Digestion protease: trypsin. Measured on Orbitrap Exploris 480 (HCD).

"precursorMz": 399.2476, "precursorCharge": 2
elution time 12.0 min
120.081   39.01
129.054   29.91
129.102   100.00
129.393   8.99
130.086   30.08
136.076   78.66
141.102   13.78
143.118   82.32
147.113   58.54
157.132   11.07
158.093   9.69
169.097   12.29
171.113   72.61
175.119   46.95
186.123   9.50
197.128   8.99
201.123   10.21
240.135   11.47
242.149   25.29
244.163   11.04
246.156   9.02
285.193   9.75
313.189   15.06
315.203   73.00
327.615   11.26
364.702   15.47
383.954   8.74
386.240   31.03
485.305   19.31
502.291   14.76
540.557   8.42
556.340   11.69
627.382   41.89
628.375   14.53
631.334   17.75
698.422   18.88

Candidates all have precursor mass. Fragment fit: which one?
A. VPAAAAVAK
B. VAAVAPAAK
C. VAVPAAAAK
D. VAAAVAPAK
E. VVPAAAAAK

It is D, VAAAVAPAK. Matched b and y ions per candidate: 3 for A, 7 for B, 4 for C, 10 for D and 3 for E.

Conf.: 0.99
Peak annotations: y1-H2O at 129.102, a2 at 143.118, y3 at 315.203, b2 at 171.113, y1 at 147.113, y7 at 627.382, y4 at 386.240, y1-NH3 at 130.086, b3 at 242.149, y5 at 485.305, y8 at 698.422, b4 at 313.189, AP-CO internal at 141.102, AP internal at 169.097, y6 at 556.340, APA internal at 240.135, y2-NH3 at 201.123, a4 at 285.193